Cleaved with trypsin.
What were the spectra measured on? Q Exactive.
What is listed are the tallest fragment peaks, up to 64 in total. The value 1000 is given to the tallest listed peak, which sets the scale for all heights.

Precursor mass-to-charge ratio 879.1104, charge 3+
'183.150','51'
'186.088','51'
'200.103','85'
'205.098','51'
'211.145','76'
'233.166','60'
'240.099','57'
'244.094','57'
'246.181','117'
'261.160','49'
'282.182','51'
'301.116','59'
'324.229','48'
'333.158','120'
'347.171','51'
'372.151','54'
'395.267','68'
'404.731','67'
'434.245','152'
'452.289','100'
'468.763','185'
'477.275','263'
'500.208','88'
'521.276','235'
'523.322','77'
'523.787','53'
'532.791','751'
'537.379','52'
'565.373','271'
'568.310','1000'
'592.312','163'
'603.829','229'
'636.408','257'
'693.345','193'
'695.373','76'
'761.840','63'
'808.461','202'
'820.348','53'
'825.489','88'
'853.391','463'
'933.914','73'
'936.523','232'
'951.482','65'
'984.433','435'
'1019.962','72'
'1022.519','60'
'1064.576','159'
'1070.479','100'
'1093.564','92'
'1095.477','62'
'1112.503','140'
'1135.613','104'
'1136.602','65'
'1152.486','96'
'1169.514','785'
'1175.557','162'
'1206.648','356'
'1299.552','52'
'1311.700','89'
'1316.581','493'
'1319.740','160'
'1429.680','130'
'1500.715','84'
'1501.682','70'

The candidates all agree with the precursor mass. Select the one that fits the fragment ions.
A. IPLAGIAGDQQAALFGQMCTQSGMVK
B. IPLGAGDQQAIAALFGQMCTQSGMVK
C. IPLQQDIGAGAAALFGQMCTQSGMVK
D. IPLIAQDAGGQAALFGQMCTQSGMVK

A. b and y ion matches: 22 for A, 18 for B, 20 for C and 18 for D.

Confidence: 0.95
Peak labels: 246.181 is y2 | 434.245 is y4 | 521.276 is y5 | 853.391 is y8 | 984.433 is y9 | 1112.503 is y10 | 1169.514 is y11 | 1316.581 is y12 | 1429.680 is y13 | 1500.715 is y14 | 211.145 is b2 | 324.229 is b3 | 395.267 is b4 | 452.289 is b5 | 565.373 is b6 | 636.408 is b7 | 808.461 is b9 | 936.523 is b10 | 1064.576 is b11 | 1135.613 is b12 | 1206.648 is b13 | 1319.740 is b14 | 1095.477 is y10-17 | 1152.486 is y11-17 | 1299.552 is y12-17 | 183.150 is a2 | 537.379 is a6 | 186.088 is internal-GQ | 200.103 is internal-QA | 205.098 is internal-FG | 233.166 is internal-LF-28 | 244.094 is internal-DQ | 261.160 is internal-LF | 282.182 is internal-PLA | 301.116 is internal-GDQ | 333.158 is internal-FGQ | 372.151 is internal-DQQ | 523.322 is internal-PLAGIA